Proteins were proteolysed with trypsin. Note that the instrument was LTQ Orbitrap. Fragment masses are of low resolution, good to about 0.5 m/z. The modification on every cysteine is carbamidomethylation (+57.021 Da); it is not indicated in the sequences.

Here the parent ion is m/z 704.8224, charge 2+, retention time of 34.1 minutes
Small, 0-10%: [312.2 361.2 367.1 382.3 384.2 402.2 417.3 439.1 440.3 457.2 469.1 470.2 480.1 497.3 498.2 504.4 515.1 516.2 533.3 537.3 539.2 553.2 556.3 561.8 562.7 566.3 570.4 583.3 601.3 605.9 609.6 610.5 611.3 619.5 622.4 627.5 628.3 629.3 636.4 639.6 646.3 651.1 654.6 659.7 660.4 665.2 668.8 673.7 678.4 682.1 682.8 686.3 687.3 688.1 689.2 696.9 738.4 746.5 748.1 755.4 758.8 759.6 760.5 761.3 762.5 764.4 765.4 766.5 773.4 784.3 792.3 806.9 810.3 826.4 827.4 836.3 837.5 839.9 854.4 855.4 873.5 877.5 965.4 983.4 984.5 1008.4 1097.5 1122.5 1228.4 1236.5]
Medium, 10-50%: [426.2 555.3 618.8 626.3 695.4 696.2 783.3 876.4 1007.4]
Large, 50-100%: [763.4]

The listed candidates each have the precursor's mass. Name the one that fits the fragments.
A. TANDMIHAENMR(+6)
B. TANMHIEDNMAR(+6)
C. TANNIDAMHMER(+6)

Answer: A

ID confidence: very high
Assignments: 312.2 (y(2)); 426.2 (y(3)); 555.3 (y(4)); 626.3 (y(5)); 763.4 (y(6)); 382.3 (y(6) 2+); 876.4 (y(7)); 1007.4 (y(8)); 504.4 (y(8) 2+); 1122.5 (y(9)); 561.8 (y(9) 2+); 1236.5 (y(10)); 618.8 (y(10) 2+); 402.2 (b(4)); 533.3 (b(5)); 646.3 (b(6)); 783.3 (b(7)); 854.4 (b(8)); 983.4 (b(9)); 1097.5 (b(10)); 1228.4 (b(11)); 384.2 (b(4)-H2O); 515.1 (b(5)-H2O); 628.3 (b(6)-H2O); 629.3 (b(6)-NH3); 836.3 (b(8)-H2O); 696.2 (precursor-H2O 2+); 556.3 (y(4) 13C); 764.4 (y(6) 13C); 784.3 (b(7) 13C); 855.4 (b(8) 13C); 877.5 (y(7) 13C); 984.5 (b(9) 13C); 1008.4 (y(8) 13C)